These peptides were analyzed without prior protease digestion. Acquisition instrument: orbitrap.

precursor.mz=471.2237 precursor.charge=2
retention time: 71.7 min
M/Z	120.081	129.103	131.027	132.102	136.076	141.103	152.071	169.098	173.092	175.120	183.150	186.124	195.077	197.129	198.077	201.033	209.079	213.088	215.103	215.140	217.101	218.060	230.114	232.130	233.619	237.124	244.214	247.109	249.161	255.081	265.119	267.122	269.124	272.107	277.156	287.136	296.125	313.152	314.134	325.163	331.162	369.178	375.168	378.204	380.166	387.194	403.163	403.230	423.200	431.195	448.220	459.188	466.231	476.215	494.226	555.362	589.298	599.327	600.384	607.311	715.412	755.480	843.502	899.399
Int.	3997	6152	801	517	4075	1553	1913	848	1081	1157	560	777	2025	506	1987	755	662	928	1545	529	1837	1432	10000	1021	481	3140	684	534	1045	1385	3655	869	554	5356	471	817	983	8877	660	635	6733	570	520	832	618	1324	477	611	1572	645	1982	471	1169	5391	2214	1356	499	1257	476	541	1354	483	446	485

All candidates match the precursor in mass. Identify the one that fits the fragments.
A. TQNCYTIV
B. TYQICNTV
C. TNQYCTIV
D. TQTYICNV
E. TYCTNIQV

TQTYICNV, choice D.

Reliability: 98%
Fragment assignments:
* 136.076 = Imm-Y
* 213.088 = b2-NH3
* 215.103 = y2-NH3
* 217.101 = int(IC)
* 218.060 = int(CN)
* 230.114 = b2
* 232.130 = y2
* 237.124 = int(TY-CO)
* 247.109 = int(TY-H2O)
* 249.161 = int(YI-CO)
* 265.119 = int(TY)
* 277.156 = int(YI)
* 313.152 = b3-H2O
* 314.134 = b3-NH3
* 331.162 = b3
* 378.204 = int(TYI)
* 380.166 = int(YIC)
* 431.195 = y4-NH3
* 448.220 = y4
* 466.231 = a4
* 476.215 = b4-H2O
* 494.226 = b4
* 589.298 = b5-H2O
* 607.311 = b5